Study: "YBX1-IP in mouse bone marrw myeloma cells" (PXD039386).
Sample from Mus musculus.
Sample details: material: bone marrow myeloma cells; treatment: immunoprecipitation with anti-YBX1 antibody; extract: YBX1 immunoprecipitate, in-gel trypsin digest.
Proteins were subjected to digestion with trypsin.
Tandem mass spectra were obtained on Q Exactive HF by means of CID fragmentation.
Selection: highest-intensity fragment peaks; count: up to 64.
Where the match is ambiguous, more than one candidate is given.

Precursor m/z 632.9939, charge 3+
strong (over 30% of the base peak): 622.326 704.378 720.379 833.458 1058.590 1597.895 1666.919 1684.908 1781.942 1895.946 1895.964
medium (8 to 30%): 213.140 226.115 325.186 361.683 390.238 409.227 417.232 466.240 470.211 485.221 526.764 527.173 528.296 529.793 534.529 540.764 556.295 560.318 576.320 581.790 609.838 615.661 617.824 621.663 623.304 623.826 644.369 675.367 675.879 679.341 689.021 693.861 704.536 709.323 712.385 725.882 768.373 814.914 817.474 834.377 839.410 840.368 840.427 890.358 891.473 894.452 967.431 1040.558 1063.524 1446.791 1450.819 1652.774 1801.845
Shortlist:
1) (+57.02)-GPIWQEAPQLPVDPHR, 0.35
2) something unlisted, 0.65
Observed mass: 1895.960 Da
Peak labels: [(325.186, "b3"), (409.227, "y3"), (417.232, "y7++"), (529.793, "y9++"), (556.295, "y10-H2O++"), (693.861, "y12++"), (720.379, "y6"), (768.373, "b6"), (833.458, "y7"), (839.410, "b7"), (1040.558, "y9-H2O"), (1058.590, "y9")]